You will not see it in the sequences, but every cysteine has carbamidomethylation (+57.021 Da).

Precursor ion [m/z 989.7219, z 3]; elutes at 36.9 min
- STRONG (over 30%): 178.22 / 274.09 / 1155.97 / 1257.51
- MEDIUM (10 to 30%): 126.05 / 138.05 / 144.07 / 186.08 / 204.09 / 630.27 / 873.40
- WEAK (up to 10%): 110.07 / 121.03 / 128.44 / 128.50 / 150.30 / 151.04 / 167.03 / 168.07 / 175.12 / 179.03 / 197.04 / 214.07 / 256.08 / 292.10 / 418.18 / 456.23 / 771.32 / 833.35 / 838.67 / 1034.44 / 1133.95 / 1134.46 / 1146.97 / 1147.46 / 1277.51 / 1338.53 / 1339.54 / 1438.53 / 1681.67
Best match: unidentified
Observed mass: 2966.144 Da

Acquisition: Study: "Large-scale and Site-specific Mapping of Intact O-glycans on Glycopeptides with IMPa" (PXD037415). Organisms in this study: Homo sapiens and Mus musculus. The digestion used trypsin. Instrument: Orbitrap Fusion Lumos; fragmentation: HCD.